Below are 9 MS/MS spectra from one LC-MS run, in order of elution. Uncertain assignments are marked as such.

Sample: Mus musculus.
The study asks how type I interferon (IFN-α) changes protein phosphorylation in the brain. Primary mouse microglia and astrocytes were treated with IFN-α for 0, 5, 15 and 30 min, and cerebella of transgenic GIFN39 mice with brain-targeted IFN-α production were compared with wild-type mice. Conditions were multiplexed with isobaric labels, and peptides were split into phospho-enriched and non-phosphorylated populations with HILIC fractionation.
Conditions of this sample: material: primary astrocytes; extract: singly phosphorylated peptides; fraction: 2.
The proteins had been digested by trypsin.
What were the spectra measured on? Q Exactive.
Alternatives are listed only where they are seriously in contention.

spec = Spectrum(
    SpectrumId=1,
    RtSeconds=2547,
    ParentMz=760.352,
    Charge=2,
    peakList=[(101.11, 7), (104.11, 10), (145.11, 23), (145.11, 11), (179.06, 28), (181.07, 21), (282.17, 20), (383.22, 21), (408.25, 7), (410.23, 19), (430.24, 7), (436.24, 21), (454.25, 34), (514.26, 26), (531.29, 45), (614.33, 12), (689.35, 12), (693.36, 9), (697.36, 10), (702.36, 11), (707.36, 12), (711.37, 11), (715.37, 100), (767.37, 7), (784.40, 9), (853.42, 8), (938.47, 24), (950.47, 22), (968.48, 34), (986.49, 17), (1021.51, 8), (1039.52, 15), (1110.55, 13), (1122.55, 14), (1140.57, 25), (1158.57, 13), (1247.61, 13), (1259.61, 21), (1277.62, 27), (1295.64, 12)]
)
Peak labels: y5 at 531.29; y7 at 715.37; b1 at 282.17; b2 at 383.22; b3 at 454.25; y5-NH3 at 514.26; y7-H2O at 697.36; y8-H3PO4 at 784.40; y10-H3PO4 at 968.48; y11-H3PO4 at 1039.52; y12-H3PO4 at 1140.57; b3-H2O at 436.24; b6-H3PO4 at 707.36; prec-H3PO4++ at 711.37; whole tag at 145.11
Candidate: (+144.10)-HTAPSS(+79.97)PSPGTRT
Assignment confidence: 0.95
Calculated mass: 1518.6950 Da | Cleavages seen: 5 of 12 | Protein: Transforming growth factor-beta receptor-associated protein 1 (Tgfbrap1, Q3UR70) | Order taken from the database: P4-S6, P7-S8, P9-T13

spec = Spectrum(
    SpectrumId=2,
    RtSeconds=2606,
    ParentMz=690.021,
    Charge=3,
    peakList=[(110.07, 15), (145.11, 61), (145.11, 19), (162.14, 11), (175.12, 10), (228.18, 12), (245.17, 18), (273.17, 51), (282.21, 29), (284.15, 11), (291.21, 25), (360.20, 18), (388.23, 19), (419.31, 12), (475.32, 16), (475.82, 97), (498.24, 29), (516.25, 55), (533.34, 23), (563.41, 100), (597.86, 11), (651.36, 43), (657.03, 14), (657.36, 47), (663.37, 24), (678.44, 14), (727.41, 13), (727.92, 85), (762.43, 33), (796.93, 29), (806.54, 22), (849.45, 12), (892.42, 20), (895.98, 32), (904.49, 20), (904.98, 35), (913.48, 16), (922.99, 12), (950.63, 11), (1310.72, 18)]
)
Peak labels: y1 at 291.21; y2 at 563.41; y2++ at 282.21; y3 at 678.44; y4 at 950.63; y4++ at 475.82; y5++ at 533.34; y6++ at 597.86; y8++ at 727.92; b1 at 273.17; b2 at 360.20; y9-H3PO4++ at 762.43; y11-H3PO4++ at 849.45; b4-H3PO4 at 516.25; a1 at 245.17; prec-H3PO4+++ at 657.36; internal DK(+144.10) at 388.23; internal PYEDK(+144.10)D at 892.42; whole tag at 145.11
Candidate: (+144.10)-QSSS(+79.97)PYEDK(+144.10)DK(+144.10)K(+144.10)
Assignment confidence: 0.98
Calculated mass: 2067.0373 Da | Cleavages seen: 9 of 11 | Protein: Serine/arginine repetitive matrix protein 2 (Srrm2, Q8BTI8) | Order taken from the database: S3-S4, P5-Y6

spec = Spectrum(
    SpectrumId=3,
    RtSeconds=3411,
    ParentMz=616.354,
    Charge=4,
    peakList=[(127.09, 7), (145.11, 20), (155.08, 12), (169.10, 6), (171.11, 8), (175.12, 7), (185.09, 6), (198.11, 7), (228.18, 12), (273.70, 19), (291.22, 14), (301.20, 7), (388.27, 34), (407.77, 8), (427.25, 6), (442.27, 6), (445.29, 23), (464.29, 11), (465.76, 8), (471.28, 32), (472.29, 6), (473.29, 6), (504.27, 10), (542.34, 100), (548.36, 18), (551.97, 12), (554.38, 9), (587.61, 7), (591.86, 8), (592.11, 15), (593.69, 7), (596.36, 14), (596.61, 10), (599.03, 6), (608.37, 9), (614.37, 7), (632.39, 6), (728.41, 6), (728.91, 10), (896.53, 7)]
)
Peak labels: y1 at 291.22; y2 at 388.27; y3 at 445.29; y4 at 542.34; y5++ at 407.77; y8++ at 548.36; b3-H3PO4 at 471.28; b6-H3PO4++ at 464.29; b6-H2O++ at 504.27; prec-H3PO4++++ at 591.86; internal PG-CO at 127.09; internal PG at 155.08; internal AP at 169.10; internal PS at 185.09; internal PALK(+144.10) at 554.38; internal PSK(+144.10)PSS at 728.41; whole tag at 145.11; prec-H3PO4++++ isotope at 592.11
Candidate: (+144.10)-RTS(+79.97)PSK(+144.10)PSSAPALK(+144.10)PGPK(+144.10)
Assignment confidence: 0.55
Alternatives: (+144.10)-RTSPS(+79.97)K(+144.10)PSSAPALK(+144.10)PGPK(+144.10), 0.10; (+144.10)-RTSPSK(+144.10)PSS(+79.97)APALK(+144.10)PGPK(+144.10), 0.05; (+144.10)-RTSPSK(+144.10)PS(+79.97)SAPALK(+144.10)PGPK(+144.10), 0.05; something else, 0.25
The site of the modification is ambiguous.

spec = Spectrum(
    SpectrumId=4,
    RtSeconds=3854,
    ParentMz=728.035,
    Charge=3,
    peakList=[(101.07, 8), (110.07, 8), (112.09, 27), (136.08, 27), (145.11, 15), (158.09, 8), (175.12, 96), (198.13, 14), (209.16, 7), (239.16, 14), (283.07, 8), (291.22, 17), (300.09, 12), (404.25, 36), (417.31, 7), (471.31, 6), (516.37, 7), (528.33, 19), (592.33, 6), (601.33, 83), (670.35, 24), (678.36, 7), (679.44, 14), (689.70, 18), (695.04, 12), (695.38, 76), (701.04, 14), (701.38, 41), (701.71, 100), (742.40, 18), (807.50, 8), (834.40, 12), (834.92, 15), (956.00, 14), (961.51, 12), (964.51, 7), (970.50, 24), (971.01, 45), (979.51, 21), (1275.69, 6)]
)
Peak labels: y1 at 175.12; y5 at 601.33; b1 at 417.31; b1++ at 209.16; b2 at 516.37; b3 at 679.44; b4 at 807.50; b4++ at 404.25; y1-NH3 at 158.09; y6-H3PO4 at 670.35; y14-H3PO4++ at 834.40; b10-H3PO4++ at 742.40; prec-H3PO4+++ at 695.38; Imm-Q at 101.07; Imm-R-NH3 at 112.09; Imm-Y at 136.08; whole tag at 145.11
Candidate: (+144.10)-K(+144.10)VYQYSNSRS(+79.97)PSLER
Assignment confidence: 0.98
Calculated mass: 2181.0823 Da | Cleavages seen: 6 of 14 | Protein: Zinc finger E-box-binding homeobox 2 (Zeb2, Q9R0G7) | Order taken from the database: Y5-S10, P11-E14

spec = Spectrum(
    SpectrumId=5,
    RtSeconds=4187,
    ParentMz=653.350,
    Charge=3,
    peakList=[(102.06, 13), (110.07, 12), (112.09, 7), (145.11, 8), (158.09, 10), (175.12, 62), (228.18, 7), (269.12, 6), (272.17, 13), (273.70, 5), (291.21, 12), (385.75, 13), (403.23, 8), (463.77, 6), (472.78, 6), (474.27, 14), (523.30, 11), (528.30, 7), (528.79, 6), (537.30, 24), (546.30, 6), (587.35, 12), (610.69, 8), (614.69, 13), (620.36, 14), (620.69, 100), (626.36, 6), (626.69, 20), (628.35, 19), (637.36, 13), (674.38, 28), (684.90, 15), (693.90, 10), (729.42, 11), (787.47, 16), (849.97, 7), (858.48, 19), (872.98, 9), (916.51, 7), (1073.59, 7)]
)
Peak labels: y1 at 175.12; y3 at 403.23; y4 at 474.27; y5 at 587.35; y6 at 674.38; y7 at 787.47; y8 at 916.51; y1-NH3 at 158.09; b4-H3PO4++ at 385.75; b6-H3PO4++ at 472.78; b7-H3PO4 at 1073.59; b7-H3PO4++ at 537.30; b9-H3PO4++ at 637.36; b10-H3PO4++ at 693.90; b11-H3PO4++ at 729.42; prec-H3PO4+++ at 620.69; Imm-E at 102.06; Imm-R-NH3 at 112.09; whole tag at 145.11
Candidate: (+144.10)-RK(+144.10)QS(+79.97)SSEISLAVER
Assignment confidence: 0.90
Alternatives: (+144.10)-RK(+144.10)QSSS(+79.97)EISLAVER, 0.05
The site of the modification is ambiguous.
Calculated mass: 1957.0237 Da | Cleavages seen: 7 of 13 | Protein: Protein PRRC2A (Prrc2a, Q7TSC1) | Order taken from the database: R1-S6, V12-E13

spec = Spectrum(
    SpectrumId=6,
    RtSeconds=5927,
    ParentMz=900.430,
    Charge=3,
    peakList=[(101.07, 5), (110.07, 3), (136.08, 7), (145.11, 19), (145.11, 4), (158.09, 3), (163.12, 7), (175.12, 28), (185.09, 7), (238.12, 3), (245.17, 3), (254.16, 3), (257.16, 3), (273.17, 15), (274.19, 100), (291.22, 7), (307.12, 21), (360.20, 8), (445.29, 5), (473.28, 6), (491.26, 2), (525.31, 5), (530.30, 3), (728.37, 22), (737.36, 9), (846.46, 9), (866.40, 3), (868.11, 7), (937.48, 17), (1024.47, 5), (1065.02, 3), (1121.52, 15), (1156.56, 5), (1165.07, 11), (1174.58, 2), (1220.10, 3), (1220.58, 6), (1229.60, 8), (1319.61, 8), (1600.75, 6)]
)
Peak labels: y1 at 175.12; y2 at 274.19; y6 at 737.36; y7 at 866.40; y9 at 1024.47; y10 at 1121.52; y12 at 1319.61; y17++ at 937.48; b1 at 273.17; b2 at 360.20; b3 at 473.28; b4 at 530.30; y1-NH3 at 158.09; y2-NH3 at 257.16; y20-H3PO4++ at 1065.02; y22-H3PO4++ at 1165.07; b6-H3PO4 at 728.37; b8-H3PO4++ at 491.26; a1 at 245.17; a3 at 445.29; internal SP at 185.09; internal PR at 254.16; Imm-Q at 101.07; Imm-Y at 136.08; whole tag at 145.11
Candidate: (+144.10)-QSLGES(+79.97)PRTLSPTPSAEGYQDVR
Assignment confidence: 0.98
Calculated mass: 2698.2721 Da | Cleavages seen: 12 of 22 | Protein: Actin-binding LIM protein 1 (Ablim1, Q8K4G5) | Order taken from the database: E5-S6, P7-S11, P12-T13, S15-A16, G18-D21

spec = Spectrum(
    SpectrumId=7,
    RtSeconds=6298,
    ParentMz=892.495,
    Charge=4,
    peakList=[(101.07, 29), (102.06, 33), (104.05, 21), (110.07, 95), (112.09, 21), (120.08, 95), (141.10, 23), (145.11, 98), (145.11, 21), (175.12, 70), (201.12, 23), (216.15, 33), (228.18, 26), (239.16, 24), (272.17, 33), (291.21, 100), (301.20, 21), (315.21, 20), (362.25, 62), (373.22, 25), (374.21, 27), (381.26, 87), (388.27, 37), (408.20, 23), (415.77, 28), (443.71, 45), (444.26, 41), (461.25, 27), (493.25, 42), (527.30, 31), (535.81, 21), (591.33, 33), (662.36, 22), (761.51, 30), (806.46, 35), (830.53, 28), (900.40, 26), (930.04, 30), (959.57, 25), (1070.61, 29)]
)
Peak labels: y1 at 291.21; y4 at 761.51; y4++ at 381.26; b1 at 216.15; b2 at 315.21; b3 at 444.26; b6++ at 408.20; b7++ at 443.71; b8++ at 493.25; b13++ at 806.46; y5-H3PO4 at 830.53; y5-H3PO4++ at 415.77; y6-H3PO4 at 959.57; b4-CH4SO at 527.30; internal LS at 201.12; Imm-Q at 101.07; Imm-E at 102.06; Imm-M at 104.05; Imm-H at 110.07; whole tag at 145.11
Candidate: (+144.10)-AVEM(+15.99)HSAVIAAVK(+144.10)PLSSSSVLQES(+79.97)PTK(+144.10)K(+144.10)
Assignment confidence: 0.90
Calculated mass: 3565.9278 Da | Cleavages seen: 9 of 27 | Protein: Zinc finger CCCH domain-containing protein 11A (Zc3h11a, Q6NZF1) | Order taken from the database: M4-S6, I9-K13, P14-S24, P25-K27

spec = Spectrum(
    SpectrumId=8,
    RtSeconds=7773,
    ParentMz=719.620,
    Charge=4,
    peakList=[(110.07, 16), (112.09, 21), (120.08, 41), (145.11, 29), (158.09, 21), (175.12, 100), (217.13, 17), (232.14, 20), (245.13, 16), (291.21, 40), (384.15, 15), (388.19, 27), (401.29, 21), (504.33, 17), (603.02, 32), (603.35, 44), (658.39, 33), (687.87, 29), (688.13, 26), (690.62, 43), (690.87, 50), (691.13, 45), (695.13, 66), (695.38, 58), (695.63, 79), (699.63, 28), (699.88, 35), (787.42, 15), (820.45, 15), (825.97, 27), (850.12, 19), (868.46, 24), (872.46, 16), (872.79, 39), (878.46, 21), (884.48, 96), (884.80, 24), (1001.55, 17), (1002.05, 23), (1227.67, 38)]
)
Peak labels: y1 at 175.12; y3 at 401.29; y5 at 658.39; y7 at 884.48; y10 at 1227.67; y14++ at 825.97; y15+++ at 603.02; b1 at 232.14; y1-NH3 at 158.09; y17-NH3++ at 1001.55; b3-H3PO4 at 388.19; prec-H3PO4++++ at 695.13; internal PF-CO at 217.13; internal PF at 245.13; Imm-R-NH3 at 112.09; Imm-F at 120.08; whole tag at 145.11; y15+++ isotope at 603.35; prec-H3PO4++++ isotope at 695.38; prec-H3PO4++++ 2nd isotope at 695.63; y17-NH3++ isotope at 1002.05
Candidate: (+144.10)-SS(+79.97)SLGNSPDRGPLRPFVPEQELLR
Assignment confidence: 0.45
Alternatives: (+144.10)-SSS(+79.97)LGNSPDRGPLRPFVPEQELLR, 0.30; (+144.10)-SSSLGNS(+79.97)PDRGPLRPFVPEQELLR, 0.10
The site of the modification is ambiguous.
Protein: Alpha-tubulin N-acetyltransferase 1 (Atat1, Q8K341)

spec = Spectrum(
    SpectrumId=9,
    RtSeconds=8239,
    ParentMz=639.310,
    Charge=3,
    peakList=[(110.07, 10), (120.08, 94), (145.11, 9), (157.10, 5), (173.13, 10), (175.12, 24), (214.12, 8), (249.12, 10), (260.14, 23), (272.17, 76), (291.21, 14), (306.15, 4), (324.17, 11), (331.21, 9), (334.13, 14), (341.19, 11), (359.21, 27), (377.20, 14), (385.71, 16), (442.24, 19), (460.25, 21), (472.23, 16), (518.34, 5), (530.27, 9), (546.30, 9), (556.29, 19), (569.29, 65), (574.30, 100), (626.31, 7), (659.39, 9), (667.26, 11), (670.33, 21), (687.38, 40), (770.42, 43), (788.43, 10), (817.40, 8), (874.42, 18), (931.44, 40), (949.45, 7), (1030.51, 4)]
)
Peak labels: y1 at 175.12; y2 at 272.17; y5 at 667.26; y5++ at 334.13; b1 at 260.14; b2 at 359.21; b3 at 460.25; b4 at 574.30; b5 at 687.38; b6 at 788.43; y4-H3PO4 at 472.23; y5-H3PO4 at 569.29; y6-H3PO4 at 670.33; y7-H3PO4 at 817.40; y8-H3PO4 at 874.42; y9-H3PO4 at 931.44; y10-H3PO4 at 1030.51; b2-H2O at 341.19; b3-H2O at 442.24; b4-H2O at 556.29; b6-H2O at 770.42; a2 at 331.21; a4 at 546.30; a5 at 659.39; internal VG at 157.10; internal VGG at 214.12; internal FT at 249.12; internal GFT at 306.15; Imm-F at 120.08; whole tag at 145.11
Candidate: (+144.10)-DVTNLTVGGFTPMS(+79.97)PR
Assignment confidence: 0.99
Calculated mass: 1914.9032 Da | Cleavages seen: 9 of 15 | Protein: Transcription elongation factor SPT5 (Supt5h, O55201) | Order taken from the database: V7-T11, P12-S14